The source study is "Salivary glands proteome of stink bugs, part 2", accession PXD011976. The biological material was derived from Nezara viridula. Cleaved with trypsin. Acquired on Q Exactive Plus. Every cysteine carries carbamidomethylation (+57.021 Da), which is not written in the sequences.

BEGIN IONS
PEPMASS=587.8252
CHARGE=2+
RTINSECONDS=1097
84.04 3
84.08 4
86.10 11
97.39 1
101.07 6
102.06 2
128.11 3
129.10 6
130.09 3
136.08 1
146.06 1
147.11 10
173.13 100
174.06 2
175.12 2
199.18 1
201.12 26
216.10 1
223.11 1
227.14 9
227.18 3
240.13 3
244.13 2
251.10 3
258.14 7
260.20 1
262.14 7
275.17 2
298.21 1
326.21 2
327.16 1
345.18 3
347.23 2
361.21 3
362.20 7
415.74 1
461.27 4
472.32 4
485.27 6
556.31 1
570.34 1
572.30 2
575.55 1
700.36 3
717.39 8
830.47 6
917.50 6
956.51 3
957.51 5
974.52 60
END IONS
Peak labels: y1 +K (147.11), y2 +L (260.20), y3 +S (347.23), y4 +N (461.27), y6 +QQ (717.39), y7 +L (830.47), y7^2 (415.74), y8 +S (917.50), y9 +G (974.52), b2 +TV (201.12), b3 +G (258.14), b4 +S (345.18), y1-18 (129.10), y1-17 (130.09), y5-17 (572.30), y6-17 (700.36), y9-18 (956.51), y9-17 (957.51), b3-18 (240.13), b4-18 (327.16), a2 (173.13), int. VGS (244.13), Q-17 immonium (84.04), K-17 immonium (84.08), L/I immonium (86.10), Q immonium (101.07)
ID: TVGSLQQNSLK
Estimated confidence: 99%
Next best: none
Mods: none
Elemental formula: C49H87N15O18
Error: +0.4 ppm
Intensity explained: 81%
Protein: Heat shock 70 kDa protein cognate 5 (NEZAVI_LOCUS8019, A0A9P0MPP5)
Observed mass: 1173.636 Da
Residues whose order the peaks leave open: T1-V2